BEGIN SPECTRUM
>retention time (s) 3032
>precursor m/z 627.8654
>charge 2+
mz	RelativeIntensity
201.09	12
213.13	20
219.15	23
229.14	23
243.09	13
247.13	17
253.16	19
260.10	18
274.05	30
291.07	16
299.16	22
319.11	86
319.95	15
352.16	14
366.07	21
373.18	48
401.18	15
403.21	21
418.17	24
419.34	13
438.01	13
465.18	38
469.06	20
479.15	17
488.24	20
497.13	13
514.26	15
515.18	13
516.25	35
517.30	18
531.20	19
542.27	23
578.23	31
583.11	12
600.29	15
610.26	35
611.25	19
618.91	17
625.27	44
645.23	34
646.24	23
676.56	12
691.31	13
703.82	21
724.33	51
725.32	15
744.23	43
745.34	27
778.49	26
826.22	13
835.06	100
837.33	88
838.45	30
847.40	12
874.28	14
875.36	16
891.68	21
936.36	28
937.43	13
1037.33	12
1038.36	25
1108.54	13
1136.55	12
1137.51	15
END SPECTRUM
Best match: GNFVLVHDIIK 99%
Modified residues: none
Elemental formula: C59H95N15O15
Bond coverage: 9 of 10
Precursor neutral mass: 1253.716 Da
Peptide ends: one end was not made by the enzyme
Stretches of unproven order: G1-N2
Labelled peaks:
243.09 y2-NH3
260.10 y2
291.07 a3
319.11 b3
373.18 y3
401.18 b4-NH3
418.17 b4
488.24 y4
514.26 b5-NH3
531.20 b5
542.27 y9++
618.91 parent-H2O++
625.27 y5
724.33 y6
725.32 y6 M+1
837.33 y7
838.45 y7 M+1
936.36 y8
937.43 y8 M+1
1108.54 b10

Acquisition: The sample derives from Bacillus subtilis subsp. subtilis NCIB 3610 = ATCC 6051 = DSM 10. Experimental condition: strain: NCIB 3610; material: pellicle biofilm cells; time: 28 h. Proteins were proteolysed with trypsin. Fragmentation method: HCD. Fragment m/z values are accurate only to about 0.5.